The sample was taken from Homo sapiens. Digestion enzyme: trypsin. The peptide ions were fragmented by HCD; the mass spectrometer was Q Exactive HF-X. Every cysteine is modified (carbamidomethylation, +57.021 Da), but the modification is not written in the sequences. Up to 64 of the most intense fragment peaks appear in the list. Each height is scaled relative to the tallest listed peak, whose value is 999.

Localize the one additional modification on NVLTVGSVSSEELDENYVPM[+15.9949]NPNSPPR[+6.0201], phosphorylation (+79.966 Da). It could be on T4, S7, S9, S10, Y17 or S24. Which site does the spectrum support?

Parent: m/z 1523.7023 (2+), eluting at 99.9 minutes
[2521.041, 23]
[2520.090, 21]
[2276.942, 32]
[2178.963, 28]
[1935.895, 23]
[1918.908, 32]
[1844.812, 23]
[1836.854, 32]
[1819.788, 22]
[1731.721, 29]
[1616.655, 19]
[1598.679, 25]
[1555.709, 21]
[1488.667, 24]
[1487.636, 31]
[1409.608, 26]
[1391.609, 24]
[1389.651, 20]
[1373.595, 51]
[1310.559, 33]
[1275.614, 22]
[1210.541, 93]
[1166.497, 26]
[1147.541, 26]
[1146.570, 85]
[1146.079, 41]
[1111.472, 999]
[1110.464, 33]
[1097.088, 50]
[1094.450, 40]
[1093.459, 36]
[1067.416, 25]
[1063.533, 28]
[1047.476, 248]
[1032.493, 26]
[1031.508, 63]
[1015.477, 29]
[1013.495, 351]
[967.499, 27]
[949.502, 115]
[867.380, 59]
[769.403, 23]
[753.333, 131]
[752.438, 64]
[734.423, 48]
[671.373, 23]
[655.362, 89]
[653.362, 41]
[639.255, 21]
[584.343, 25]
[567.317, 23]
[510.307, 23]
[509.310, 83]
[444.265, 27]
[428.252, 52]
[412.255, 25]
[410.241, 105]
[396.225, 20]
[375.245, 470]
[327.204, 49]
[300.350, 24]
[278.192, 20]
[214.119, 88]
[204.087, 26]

Answer: S24 (NVLTVGSVSSEELDENYVPM[+15.9949]NPNS[+79.9663]PPR[+6.0201]). Compatible with y6 at 753.333, y9 at 1111.472 and y10 at 1210.541: S24. Not compatible: Y17. Ion evidence (y6 at 753.333, y9 at 1111.472 and y10 at 1210.541) fits S24, not S10. S24 fits y6 at 753.333, y9 at 1111.472 and y10 at 1210.541; the alternative, S9, fails to.

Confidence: 0.99
Assignments:
b2	214.119
y2	278.192
b3	327.204
y3	375.245
b4-H2O	410.241
b4	428.252
y4-H3PO4	444.265
b5-H2O	509.310
b6-NH3	567.317
b6	584.343
y5-NH3	639.255
b7-H2O	653.362
y6-H3PO4	655.362
b7	671.373
b8-H2O	752.438
y6	753.333
y7-H3PO4	769.403
y7	867.380
y9-H3PO4	1013.495
y9-CH4SO	1047.476
y9-H2O	1093.459
y9-NH3	1094.450
y9	1111.472
y10	1210.541
y11-H3PO4	1275.614
y11	1373.595
y12-H3PO4	1389.651
y12	1487.636
y13-H2O	1598.679
y14	1731.721
b17	1836.854
y15	1844.812
b18-NH3	1918.908
b18	1935.895
y19-H3PO4	2178.963
y19	2276.942
y22	2520.090